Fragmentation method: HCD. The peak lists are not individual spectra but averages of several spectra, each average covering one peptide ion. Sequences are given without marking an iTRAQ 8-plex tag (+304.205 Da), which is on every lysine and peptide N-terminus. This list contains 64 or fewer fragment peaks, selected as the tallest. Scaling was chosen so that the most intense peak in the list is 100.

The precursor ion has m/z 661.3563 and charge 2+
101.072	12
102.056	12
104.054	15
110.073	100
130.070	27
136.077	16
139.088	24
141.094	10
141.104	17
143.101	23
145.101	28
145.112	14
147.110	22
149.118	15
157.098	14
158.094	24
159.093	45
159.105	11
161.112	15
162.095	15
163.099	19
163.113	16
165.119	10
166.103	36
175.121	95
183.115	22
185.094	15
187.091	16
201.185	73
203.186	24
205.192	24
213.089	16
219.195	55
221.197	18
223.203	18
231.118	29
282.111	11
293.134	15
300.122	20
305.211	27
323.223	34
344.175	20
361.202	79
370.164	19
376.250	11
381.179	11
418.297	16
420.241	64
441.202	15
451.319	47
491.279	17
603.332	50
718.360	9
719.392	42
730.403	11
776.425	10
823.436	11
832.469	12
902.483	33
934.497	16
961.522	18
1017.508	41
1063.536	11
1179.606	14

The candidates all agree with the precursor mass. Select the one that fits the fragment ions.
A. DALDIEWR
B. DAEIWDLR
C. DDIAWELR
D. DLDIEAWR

A fits best. Series b and y, matched ions: 10 for A, 4 for B, 5 for C and 5 for D.

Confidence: secure, 99%
Matched peaks: y1 at 175.121, y2 at 361.202, y4 at 603.332, y5 at 718.360, y7 at 902.483, b1 at 420.241, b2 at 491.279, b4 at 719.392, b5 at 832.469, b6 at 961.522, y1-NH3 at 158.094, y2-NH3 at 344.175, imm(E) at 102.056, imm(W) at 159.093, tag ion at 305.211